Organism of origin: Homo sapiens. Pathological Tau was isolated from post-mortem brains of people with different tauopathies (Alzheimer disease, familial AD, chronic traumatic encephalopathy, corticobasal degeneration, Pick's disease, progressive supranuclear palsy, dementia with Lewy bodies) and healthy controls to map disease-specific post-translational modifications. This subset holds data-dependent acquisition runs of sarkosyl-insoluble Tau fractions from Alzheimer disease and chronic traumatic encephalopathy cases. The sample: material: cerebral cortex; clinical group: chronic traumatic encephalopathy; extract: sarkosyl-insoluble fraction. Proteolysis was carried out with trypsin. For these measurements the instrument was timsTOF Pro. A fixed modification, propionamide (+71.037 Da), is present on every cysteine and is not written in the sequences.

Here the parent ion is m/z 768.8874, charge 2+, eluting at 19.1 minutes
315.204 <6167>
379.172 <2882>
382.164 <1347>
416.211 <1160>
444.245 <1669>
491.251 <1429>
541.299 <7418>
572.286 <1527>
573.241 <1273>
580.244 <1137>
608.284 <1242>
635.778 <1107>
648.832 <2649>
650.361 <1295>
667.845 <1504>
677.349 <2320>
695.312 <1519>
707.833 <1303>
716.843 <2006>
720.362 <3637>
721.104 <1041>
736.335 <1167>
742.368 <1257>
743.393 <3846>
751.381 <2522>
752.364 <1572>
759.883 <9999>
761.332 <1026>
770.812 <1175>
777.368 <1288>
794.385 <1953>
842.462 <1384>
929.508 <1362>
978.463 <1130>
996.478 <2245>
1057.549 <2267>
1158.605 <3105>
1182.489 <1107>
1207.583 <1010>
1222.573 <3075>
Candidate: PSGHTQSVTTPEPAK, 99%
Calculated mass: 1535.7580 Da | Error: +1.5 ppm | Share of listed intensity explained: 64% | Bonds covered: 9 of 14 | Protein: Breast carcinoma-amplified sequence 1 (BCAS1, O75363) | Residues: 345-359 | Protein's organism: Homo sapiens | Neutral mass: 1535.760 Da | Order not shown by the fragments: S2-H4, P13-K15
Labelled peaks: 315.204: y3 | 379.172: b4 | 444.245: y4 | 541.299: y5 | 608.284: b6 | 667.845: y13-H2O^2 | 695.312: b7 | 720.362: y14^2 | 743.393: y7 | 759.883: parent-H2O^2 | 794.385: b8 | 842.462: y8 | 929.508: y9 | 978.463: b10-H2O | 996.478: b10 | 1057.549: y10 | 1158.605: y11 | 1222.573: b12